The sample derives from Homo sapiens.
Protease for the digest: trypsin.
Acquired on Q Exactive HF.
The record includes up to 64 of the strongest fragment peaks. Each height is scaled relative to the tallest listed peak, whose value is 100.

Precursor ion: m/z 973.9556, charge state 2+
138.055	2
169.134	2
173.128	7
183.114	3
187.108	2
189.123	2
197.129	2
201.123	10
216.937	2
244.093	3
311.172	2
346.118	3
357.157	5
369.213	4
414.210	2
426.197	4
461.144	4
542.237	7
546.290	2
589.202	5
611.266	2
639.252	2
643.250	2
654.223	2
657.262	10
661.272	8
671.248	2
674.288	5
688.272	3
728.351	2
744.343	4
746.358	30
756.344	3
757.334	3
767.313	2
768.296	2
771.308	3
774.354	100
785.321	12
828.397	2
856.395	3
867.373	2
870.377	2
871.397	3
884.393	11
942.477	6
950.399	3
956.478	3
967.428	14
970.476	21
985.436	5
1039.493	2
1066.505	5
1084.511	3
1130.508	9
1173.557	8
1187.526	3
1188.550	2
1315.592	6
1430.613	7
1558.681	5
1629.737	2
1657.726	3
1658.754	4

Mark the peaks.
169.134 = int. PV-CO, 173.128 = int. SI-CO, 183.114 = int. SI-H2O, 189.123 = y2, 197.129 = int. PV, 201.123 = int. SI, 244.093 = int. QD, 346.118 = int. C[Carbamidomethyl]GQ, 357.157 = int. PVC[Carbamidomethyl], 414.210 = b3, 461.144 = int. C[Carbamidomethyl]GQD, 542.237 = int. PVC[Carbamidomethyl]GQ, 657.262 = int. PVC[Carbamidomethyl]GQD, 661.272 = b5, 746.358 = a6, 756.344 = b6-H2O, 757.334 = b6-NH3, 774.354 = b6, 871.397 = b7, 942.477 = a8, 970.476 = b8, 1130.508 = b9, 1173.557 = y11, 1187.526 = b10, 1315.592 = b11, 1430.613 = b12, 1558.681 = b13, 1629.737 = a14, 1657.726 = b14

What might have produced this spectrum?
RQEC[Carbamidomethyl]SIPVC[Carbamidomethyl]GQDQVTVA (prob. 0.99)

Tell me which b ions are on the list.
b3, b5, b6, b7, b8, b9, b10, b11, b12, b13 and b14.

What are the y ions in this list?
y2 and y11.

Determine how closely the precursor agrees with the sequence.
Compared with the calculated m/z (973.9566), the error amounts to -1.0 ppm.